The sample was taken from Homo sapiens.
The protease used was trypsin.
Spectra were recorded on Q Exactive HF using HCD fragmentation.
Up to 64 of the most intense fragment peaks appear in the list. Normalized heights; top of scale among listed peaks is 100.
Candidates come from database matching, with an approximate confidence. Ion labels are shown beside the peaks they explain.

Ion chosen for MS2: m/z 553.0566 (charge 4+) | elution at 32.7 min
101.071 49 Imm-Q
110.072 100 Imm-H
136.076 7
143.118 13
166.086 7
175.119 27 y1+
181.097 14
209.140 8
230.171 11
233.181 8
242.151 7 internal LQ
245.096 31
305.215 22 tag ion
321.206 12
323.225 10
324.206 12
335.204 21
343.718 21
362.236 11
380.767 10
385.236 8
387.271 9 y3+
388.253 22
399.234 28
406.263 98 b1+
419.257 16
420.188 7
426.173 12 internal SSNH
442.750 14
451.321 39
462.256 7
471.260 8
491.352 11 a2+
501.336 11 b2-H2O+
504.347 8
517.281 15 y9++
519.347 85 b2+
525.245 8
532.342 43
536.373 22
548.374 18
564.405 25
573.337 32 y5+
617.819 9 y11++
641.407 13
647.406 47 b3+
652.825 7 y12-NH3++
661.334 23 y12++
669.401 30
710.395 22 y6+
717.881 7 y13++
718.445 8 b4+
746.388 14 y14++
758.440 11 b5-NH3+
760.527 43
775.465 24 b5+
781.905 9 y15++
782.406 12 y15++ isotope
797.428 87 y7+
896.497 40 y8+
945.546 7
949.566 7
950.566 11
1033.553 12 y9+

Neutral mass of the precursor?
2208.197 Da, found by subtracting 1.00728 from the m/z and multiplying the difference by 4.

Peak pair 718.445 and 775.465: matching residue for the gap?
With a residue mass of 57.021, glycine (G) matches the gap of 57.020.

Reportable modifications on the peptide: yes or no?
Yes, the peptide has a TMTpro tag on the N-terminus.

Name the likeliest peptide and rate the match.
(+304.21)-TLQAGLSSNHVSHGEVLR
Confidence in the match: near certain, 99%
Next best: none